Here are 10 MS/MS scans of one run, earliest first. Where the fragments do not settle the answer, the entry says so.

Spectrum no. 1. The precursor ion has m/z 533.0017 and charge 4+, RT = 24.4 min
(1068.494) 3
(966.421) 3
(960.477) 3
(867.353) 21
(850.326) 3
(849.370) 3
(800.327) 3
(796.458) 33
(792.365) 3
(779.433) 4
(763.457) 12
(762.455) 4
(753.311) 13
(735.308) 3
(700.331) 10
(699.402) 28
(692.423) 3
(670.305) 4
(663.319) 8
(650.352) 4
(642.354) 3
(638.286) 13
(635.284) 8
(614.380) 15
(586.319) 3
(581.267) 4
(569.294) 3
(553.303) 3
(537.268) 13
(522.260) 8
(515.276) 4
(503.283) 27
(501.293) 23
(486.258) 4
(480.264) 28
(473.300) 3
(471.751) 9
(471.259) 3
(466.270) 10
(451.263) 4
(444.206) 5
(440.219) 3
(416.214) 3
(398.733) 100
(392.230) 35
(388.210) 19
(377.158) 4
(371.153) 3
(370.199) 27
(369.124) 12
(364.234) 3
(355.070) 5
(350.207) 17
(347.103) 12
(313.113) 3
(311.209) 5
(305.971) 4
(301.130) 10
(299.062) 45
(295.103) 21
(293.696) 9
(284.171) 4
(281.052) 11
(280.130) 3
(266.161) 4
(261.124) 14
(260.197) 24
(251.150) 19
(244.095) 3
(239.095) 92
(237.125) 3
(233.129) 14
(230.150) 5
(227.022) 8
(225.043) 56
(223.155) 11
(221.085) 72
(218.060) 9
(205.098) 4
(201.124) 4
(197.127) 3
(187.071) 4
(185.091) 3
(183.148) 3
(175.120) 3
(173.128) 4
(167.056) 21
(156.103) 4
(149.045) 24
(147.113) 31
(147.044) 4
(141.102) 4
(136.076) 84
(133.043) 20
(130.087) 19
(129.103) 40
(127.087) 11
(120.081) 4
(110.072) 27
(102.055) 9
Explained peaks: y1 147.11, y2 284.17, y3 444.21, y4 581.27, y5 638.29, y6 753.31, y6^2+ 377.16, y7 867.35, y8 966.42, b2 251.15, b3 388.21, b4 501.29, b5 614.38, b7^2+ 416.21, b8 960.48, y1-H2O 129.10, y1-NH3 130.09, y2-H2O 266.16, y7-NH3 850.33, b3-H2O 370.20, b9-H2O^2+ 522.26, a2 223.16, a4 473.30, imm(E) 102.06, imm(H) 110.07, imm(C(cam)) 133.04
Call: HIHLIC[+57.0215]GETTVNDGHC[+57.0215]HK at M+1
How sure: 0.99
Modified residues: carbamidomethylation on C6 and carbamidomethylation on C16
Backbone bonds with an ion: 14 of 17
Precursor neutral mass: 2127.978 Da (M+1 peak)

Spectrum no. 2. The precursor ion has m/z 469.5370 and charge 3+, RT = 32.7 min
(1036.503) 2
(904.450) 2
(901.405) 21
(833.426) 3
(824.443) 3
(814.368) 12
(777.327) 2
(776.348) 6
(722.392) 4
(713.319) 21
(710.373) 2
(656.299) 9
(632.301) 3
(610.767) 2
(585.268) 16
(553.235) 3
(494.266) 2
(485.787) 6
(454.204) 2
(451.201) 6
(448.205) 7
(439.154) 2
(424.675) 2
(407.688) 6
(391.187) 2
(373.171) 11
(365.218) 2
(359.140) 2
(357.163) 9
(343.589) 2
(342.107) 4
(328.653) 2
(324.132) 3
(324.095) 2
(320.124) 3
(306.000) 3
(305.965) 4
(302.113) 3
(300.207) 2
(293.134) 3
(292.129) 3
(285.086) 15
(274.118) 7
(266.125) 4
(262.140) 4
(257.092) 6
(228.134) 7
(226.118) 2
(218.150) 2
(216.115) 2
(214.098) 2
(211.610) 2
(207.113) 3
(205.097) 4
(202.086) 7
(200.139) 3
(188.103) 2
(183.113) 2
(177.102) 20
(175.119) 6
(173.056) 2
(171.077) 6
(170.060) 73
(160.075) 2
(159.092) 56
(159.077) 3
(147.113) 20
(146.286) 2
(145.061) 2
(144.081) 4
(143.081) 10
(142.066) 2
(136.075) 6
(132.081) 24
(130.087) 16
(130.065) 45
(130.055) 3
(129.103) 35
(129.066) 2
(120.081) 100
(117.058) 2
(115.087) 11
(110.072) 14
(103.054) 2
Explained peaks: y1 147.11, y2 262.14, y3 391.19, y4 585.27, y4^2+ 293.13, y5 656.30, y5^2+ 328.65, y6 713.32, y6^2+ 357.16, y7 814.37, y7^2+ 407.69, y8 901.41, y8^2+ 451.20, y11^2+ 610.77, b2 302.11, b3 359.14, y1-H2O 129.10, y1-NH3 130.09, y3-H2O 373.17, a2 274.12, int(GA) 129.07, int(DG-CO) 145.06, int(TG) 159.08, int(DG) 173.06, int(GF-CO) 177.10, int(GF) 205.10, int(AH[+57.0215]) 266.13, int(GFS) 292.13, int(DGF) 320.12, int(H[+57.0215]E) 324.13, int(H[+57.0215]ED) 439.15, imm(H) 110.07, imm(F) 120.08, imm(W) 159.09
Call: WDGFSTGAH[+57.0215]EDK
How sure: 0.70
Precursor neutral mass: 1405.589 Da

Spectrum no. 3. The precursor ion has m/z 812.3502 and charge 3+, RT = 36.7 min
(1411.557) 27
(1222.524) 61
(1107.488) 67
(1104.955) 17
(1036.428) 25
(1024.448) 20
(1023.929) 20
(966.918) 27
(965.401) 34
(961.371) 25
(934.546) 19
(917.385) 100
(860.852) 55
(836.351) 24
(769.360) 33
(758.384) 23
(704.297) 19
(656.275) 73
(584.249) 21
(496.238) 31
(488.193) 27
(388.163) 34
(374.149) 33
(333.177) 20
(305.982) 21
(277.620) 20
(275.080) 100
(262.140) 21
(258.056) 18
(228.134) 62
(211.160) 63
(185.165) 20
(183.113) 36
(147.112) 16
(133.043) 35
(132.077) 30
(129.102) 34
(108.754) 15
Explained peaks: y1 147.11, y2 262.14, y3 333.18, y4 496.24, y5 656.28, y6 769.36, y9 1107.49, y10 1222.52, y14^2+ 860.85, y15^2+ 917.39, y16^2+ 966.92, y17^2+ 1023.93, b2 228.13, b3 388.16, y1-H2O 129.10, b5-NH3 584.25, int(NC[+57.0215]) 275.08, int(C[+57.0215]NV) 374.15, int(NC[+57.0215]NV) 488.19, imm(C(cam)) 133.04
Call: INC[+57.0215]NVINC[+57.0215]SHN[+0.9840]NSHIC[+57.0215]YADK at M+1
How sure: 0.80
Lower-ranked matches: INC[+57.0215]NVINC[+57.0215]SHNN[+0.9840]SHIC[+57.0215]YADK at M+1 [0.05]
Precursor neutral mass: 2434.029 Da (M+1 peak)

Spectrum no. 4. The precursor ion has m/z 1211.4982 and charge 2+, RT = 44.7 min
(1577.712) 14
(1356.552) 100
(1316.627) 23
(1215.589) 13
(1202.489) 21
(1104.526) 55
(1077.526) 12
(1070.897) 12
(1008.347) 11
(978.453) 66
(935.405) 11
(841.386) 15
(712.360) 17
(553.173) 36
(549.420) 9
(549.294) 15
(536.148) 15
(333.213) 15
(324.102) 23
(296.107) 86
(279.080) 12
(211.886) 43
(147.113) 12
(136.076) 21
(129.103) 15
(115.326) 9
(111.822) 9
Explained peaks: y1 147.11, y3 333.21, y5 549.29, y6 712.36, y7 841.39, y8 978.45, y9 1077.53, b2 324.10, b4 553.17, y1-H2O 129.10, b4-NH3 536.15, a2 296.11, imm(Y) 136.08
Call: C[+57.0215]YNDYEEMTHVHEYSESVK at M+2
How sure: 0.99
Modified residues: carbamidomethylation on C1
Backbone bonds with an ion: 9 of 18
Precursor neutral mass: 2420.982 Da (M+2 peak)

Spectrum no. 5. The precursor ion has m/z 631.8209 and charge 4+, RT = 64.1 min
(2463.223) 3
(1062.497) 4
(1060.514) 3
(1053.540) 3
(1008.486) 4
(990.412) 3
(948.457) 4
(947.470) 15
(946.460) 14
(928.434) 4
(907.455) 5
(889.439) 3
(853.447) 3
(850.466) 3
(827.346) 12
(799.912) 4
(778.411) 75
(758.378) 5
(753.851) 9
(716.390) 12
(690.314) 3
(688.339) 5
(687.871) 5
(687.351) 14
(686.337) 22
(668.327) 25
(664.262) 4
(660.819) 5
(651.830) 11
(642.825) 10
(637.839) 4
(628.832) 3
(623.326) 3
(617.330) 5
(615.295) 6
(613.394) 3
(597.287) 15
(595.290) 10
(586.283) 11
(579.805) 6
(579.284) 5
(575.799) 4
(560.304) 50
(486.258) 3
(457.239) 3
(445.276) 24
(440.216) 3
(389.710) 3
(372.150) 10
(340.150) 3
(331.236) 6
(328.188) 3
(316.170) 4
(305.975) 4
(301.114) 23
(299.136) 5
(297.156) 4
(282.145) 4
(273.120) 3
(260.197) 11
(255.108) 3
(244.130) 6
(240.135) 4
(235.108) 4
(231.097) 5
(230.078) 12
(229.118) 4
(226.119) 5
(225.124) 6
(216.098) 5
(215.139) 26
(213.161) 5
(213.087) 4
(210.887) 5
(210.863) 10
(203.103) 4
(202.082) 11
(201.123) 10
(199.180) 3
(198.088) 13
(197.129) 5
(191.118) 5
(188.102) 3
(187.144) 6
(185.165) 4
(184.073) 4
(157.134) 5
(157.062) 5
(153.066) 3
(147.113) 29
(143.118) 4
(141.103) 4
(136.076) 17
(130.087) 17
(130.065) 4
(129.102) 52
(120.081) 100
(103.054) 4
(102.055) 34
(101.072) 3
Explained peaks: y1 147.11, y2 260.20, y3 331.24, y4 445.28, y5 560.30, y6^2+ 316.17, y7 778.41, y7^2+ 389.71, y8 907.46, y9 1008.49, b4 486.26, b5 615.30, b6 686.34, b8 946.46, b10^2+ 595.29, b11^2+ 651.83, b13^2+ 758.38, y1-H2O 129.10, y1-NH3 130.09, y8-H2O 889.44, b2-H2O 225.12, b3-H2O 340.15, b5-H2O 597.29, b6-H2O 668.33, b8-H2O 928.43, b10-H2O^2+ 586.28, b11-H2O^2+ 642.83, b14-H2O^2+ 799.91, a1 102.06, a2 215.14, int(IV-CO) 185.17, int(NT-CO) 188.10, int(NT-H2O) 198.09, int(LD-CO) 201.12, int(N[+0.9840]N-CO) 202.08, int(TE-CO) 203.10, int(TE-H2O) 213.09, int(IV) 213.16, int(NT) 216.10, int(LD) 229.12, int(N[+0.9840]N) 230.08, int(TE) 231.10, int(DK) 244.13, int(AN[+0.9840]N) 301.11, int(DIV) 328.19, int(AN[+0.9840]NA) 372.15, int(PYKDI) 617.33, imm(F) 120.08, imm(Y) 136.08, b8 isotope 947.47
Call: ELDKEAPYKDIVNTEFAN[+0.9840]NAIK at M+1
How sure: 0.85
Modified residues: deamidation on N18
Backbone bonds with an ion: 15 of 21
Precursor neutral mass: 2523.254 Da (M+1 peak)

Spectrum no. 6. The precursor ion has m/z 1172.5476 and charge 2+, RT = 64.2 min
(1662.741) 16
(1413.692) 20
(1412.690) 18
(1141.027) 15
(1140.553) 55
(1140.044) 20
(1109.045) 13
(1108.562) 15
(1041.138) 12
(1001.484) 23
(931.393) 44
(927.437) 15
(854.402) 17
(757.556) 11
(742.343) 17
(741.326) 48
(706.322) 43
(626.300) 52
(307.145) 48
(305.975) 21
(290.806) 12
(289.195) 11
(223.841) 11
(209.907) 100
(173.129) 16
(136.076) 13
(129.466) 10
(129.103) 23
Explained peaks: y2 307.15, y5 626.30, y6 741.33, y7 854.40, y8 1001.48, y12 1412.69, b8 931.39, y1-H2O 129.10, a2 173.13, imm(Y) 136.08, y12 isotope 1413.69
Call: SIDEENKDPNSIFLDGYVC[+57.0215]K at M+1
How sure: 0.90
Modified residues: carbamidomethylation on C19
Backbone bonds with an ion: 6 of 19
Precursor neutral mass: 2343.081 Da (M+1 peak)

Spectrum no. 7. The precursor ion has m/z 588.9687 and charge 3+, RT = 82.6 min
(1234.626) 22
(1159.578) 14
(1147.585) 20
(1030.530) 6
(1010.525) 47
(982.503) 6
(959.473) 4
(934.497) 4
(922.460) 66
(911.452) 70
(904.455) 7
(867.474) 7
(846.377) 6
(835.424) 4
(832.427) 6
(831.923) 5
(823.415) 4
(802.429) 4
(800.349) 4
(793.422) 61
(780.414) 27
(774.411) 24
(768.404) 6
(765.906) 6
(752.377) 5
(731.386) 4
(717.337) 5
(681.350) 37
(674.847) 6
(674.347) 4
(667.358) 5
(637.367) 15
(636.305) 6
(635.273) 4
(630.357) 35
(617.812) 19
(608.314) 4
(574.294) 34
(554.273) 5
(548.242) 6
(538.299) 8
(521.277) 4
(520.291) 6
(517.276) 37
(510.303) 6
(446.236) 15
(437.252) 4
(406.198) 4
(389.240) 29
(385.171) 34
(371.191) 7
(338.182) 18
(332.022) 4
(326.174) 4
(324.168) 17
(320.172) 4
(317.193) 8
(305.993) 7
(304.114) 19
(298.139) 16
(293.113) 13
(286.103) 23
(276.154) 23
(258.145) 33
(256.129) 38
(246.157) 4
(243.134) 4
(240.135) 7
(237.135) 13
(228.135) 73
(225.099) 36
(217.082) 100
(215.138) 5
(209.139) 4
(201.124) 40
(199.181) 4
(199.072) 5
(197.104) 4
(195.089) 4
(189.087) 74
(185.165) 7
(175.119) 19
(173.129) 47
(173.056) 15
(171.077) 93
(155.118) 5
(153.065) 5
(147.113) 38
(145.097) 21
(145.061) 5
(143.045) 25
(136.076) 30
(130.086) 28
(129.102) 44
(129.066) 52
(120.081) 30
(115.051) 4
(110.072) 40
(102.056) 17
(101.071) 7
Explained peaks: y1 147.11, y2 276.15, y3 389.24, y5 681.35, y6 780.41, y7 911.45, y8 1010.53, y9 1147.59, y9^2+ 574.29, y10^2+ 617.81, y11^2+ 674.35, y13^2+ 774.41, y14^2+ 831.92, b2 217.08, b3 304.11, y1-H2O 129.10, y1-NH3 130.09, y2-H2O 258.15, y14-NH3^2+ 823.42, b2-H2O 199.07, b3-H2O 286.10, b8-H2O 835.42, a2 189.09, int(SL-CO) 173.13, int(SH-CO) 197.10, int(SL) 201.12, int(HV-CO) 209.14, int(EL-CO) 215.14, int(SH) 225.10, int(HV) 237.14, int(EL) 243.13, int(YE) 293.11, int(LSH-H2O) 320.17, int(SHV) 324.17, int(LSH) 338.18, int(YEL) 406.20, int(LSHV) 437.25, imm(E) 102.06, imm(H) 110.07, imm(Y) 136.08, y11^2+ isotope 674.85, y14^2+ isotope 832.43
Call: TDSLLSHVMVYELEK at M+1
How sure: 0.99
Modified residues: none
Backbone bonds with an ion: 13 of 14
Precursor neutral mass: 1763.884 Da (M+1 peak)

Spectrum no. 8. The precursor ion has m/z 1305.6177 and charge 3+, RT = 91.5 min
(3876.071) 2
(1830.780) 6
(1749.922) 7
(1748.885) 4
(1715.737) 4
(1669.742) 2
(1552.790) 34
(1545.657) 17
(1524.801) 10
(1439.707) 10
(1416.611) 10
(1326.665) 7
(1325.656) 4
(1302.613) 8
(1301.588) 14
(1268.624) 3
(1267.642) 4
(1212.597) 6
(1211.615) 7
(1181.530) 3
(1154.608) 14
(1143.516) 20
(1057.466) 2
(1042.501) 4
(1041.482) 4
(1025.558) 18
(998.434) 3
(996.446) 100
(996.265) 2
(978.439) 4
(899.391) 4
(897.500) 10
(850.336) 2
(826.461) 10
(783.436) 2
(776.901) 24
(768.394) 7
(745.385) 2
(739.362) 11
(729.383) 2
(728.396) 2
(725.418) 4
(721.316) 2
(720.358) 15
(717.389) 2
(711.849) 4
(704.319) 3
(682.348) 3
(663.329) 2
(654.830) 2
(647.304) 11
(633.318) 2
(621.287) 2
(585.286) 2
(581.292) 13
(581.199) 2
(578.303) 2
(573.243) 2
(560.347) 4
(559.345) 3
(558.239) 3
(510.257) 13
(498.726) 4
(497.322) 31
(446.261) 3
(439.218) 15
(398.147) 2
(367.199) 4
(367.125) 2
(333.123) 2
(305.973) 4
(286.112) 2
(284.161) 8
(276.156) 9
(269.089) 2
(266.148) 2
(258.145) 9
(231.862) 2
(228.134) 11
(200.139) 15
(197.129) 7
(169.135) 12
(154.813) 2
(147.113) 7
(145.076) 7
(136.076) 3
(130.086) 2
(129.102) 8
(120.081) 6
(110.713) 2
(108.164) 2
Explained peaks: y1 147.11, y2 276.16, y3 439.22, y4 510.26, y5 581.29, y6 682.35, y7 739.36, y8 899.39, y9 996.45, y9^2+ 498.73, y10 1143.52, y12 1301.59, y13 1416.61, y14 1545.66, y16 1715.74, y17 1830.78, y22^2+ 1181.53, b2 228.13, b4 497.32, b6 725.42, b7 826.46, b8 897.50, b9 1025.56, b10 1154.61, b11 1211.62, b12 1325.66, b12^2+ 663.33, b13 1439.71, b13^2+ 720.36, b14 1552.79, b14^2+ 776.90, y1-H2O 129.10, y1-NH3 130.09, y2-H2O 258.15, y9-H2O 978.44, b12-NH3^2+ 654.83, b13-NH3^2+ 711.85, b14-NH3^2+ 768.39, a2 200.14, a14 1524.80, int(PV-CO) 169.14, int(PV) 197.13, int(PVS-H2O) 266.15, int(PVS) 284.16, int(PVSTFN[+0.9840]) 647.30, imm(F) 120.08, imm(Y) 136.08, b12 isotope 1326.67
Call: NILRPMTAQEGNNLPVSTFN[+0.9840]GIEDGTFPC[+57.0215]GTAAYEK at M+1
How sure: 0.90
Modified residues: deamidation on N20 and carbamidomethylation on C29
Backbone bonds with an ion: 26 of 35
Precursor neutral mass: 3913.831 Da (M+1 peak)

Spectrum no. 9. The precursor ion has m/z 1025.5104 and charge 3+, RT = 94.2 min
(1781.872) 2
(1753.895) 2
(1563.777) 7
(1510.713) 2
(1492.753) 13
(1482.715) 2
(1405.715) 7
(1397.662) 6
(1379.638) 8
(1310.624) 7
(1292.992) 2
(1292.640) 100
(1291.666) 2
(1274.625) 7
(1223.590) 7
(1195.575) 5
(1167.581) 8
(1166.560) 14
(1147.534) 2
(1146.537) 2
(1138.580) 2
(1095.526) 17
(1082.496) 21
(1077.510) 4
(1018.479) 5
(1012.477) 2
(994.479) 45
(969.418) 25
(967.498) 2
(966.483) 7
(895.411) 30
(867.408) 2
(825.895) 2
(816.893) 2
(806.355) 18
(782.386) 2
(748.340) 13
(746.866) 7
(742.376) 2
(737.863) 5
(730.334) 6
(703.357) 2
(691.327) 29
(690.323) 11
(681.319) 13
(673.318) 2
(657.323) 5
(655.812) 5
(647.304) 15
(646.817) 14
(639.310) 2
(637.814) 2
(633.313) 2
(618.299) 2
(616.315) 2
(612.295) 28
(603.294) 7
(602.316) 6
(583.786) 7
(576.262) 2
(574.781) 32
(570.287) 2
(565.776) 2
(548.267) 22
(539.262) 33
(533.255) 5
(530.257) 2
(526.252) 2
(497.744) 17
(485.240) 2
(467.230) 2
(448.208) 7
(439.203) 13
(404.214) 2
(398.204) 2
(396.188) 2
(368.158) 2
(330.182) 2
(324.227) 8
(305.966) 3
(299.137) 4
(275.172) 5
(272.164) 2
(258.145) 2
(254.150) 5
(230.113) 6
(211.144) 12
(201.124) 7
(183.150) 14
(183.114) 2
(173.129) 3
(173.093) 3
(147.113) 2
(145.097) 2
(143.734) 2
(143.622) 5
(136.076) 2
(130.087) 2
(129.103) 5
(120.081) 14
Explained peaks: y1 147.11, y2 275.17, y3 404.21, y4 533.26, y6 691.33, y7 806.36, y8 969.42, y9 1082.50, y10 1195.58, y11 1292.64, y11^2+ 646.82, y12 1405.72, y12^2+ 703.36, y13 1492.75, y14 1563.78, b5 576.26, b7 748.34, b8 895.41, b8^2+ 448.21, b9 994.48, b9^2+ 497.74, b10 1095.53, b10^2+ 548.27, b11 1166.56, b11^2+ 583.79, b12 1223.59, b12^2+ 612.30, b13 1310.62, b13^2+ 655.81, b14 1397.66, b15 1510.71, b18 1781.87, y1-H2O 129.10, y1-NH3 130.09, y2-NH3 258.15, y6-H2O 673.32, y11-H2O 1274.63, y11-H2O^2+ 637.81, y25-NH3^2+ 1291.67, b7-H2O 730.33, b8-H2O^2+ 439.20, b10-H2O 1077.51, b10-H2O^2+ 539.26, b11-H2O^2+ 574.78, b12-H2O^2+ 603.29, b14-H2O 1379.64, b14-H2O^2+ 690.32, b17-H2O^2+ 825.90, a9 966.48, a18 1753.90, int(TA-CO) 145.10, int(TA) 173.09, int(VT-CO) 173.13, int(VT-H2O) 183.11, int(LP-CO) 183.15, int(VT) 201.12, int(LP) 211.14, int(TAG) 230.11, int(LPI) 324.23, int(PILYN[+0.9840]) 602.32, imm(F) 120.08, imm(Y) 136.08
Call: RC[+57.0215]ASTATFVTAGSSLASLPILYN[+0.9840]GTEEQK at M+1
How sure: 0.90
Modified residues: carbamidomethylation on C2 and deamidation on N23
Backbone bonds with an ion: 22 of 28
Precursor neutral mass: 3073.509 Da (M+1 peak)

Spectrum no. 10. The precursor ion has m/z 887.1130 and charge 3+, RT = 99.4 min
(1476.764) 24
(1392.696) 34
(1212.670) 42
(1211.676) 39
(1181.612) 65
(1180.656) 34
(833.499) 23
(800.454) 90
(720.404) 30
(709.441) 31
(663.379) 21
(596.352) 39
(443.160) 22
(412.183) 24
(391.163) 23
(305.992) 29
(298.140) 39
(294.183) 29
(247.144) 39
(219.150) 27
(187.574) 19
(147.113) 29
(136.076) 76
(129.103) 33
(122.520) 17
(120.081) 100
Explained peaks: y1 147.11, y2 294.18, y6 663.38, y7 720.40, y8 833.50, y11 1180.66, b2 247.14, y1-H2O 129.10, a2 219.15, imm(F) 120.08, imm(Y) 136.08
Call: VFIDEGDVILC[+57.0215]ESPSYIGAINAFK at M+2
How sure: 0.90
Modified residues: carbamidomethylation on C11
Backbone bonds with an ion: 7 of 23
Precursor neutral mass: 2658.317 Da (M+2 peak)

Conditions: Species: Clostridioides difficile 630. The sample: strain: 630; material: spores; extract: total spore proteins, urea 8 M. Digest: trypsin. The peptide ions were fragmented by HCD; the mass spectrometer was Q Exactive HF.